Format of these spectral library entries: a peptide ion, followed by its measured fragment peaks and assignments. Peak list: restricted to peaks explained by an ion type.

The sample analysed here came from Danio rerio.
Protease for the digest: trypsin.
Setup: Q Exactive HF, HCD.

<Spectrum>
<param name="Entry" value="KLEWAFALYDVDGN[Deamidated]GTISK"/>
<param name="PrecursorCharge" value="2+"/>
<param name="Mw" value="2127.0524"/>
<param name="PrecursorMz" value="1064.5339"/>
<MZ>147.113 159.091 234.146 505.300 628.347 677.348 775.422 792.381 846.443 891.432 959.522 1169.522 1282.616 1353.639 1500.730 1571.760</MZ>
<int>457 421 603 999 594 759 526 473 642 387 491 650 742 668 722 469</int>
<ann>"y1" "immonium W" "y2" "y5" "b5" "y7" "b6" "y8" "b7" "y9" "b8" "y11" "y12" "y13" "y14" "y15"</ann>
</Spectrum>
Chance of being right: 98%

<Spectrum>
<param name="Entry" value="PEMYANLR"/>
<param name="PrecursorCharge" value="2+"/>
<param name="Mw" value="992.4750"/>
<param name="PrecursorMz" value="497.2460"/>
<MZ>175.119 199.108 227.103 288.204 358.145 385.219 402.246 473.285 619.325 636.347 750.367 767.388 878.419 896.429</MZ>
<int>72 524 576 31 83 34 51 209 20 435 22 999 82 675</int>
<ann>"y1" "a2" "b2" "y2" "b3" "y3-NH3" "y3" "y4" "y5-NH3" "y5" "y6-NH3" "y6" "y7-H2O" "y7"</ann>
</Spectrum>
Chance of being right: 99%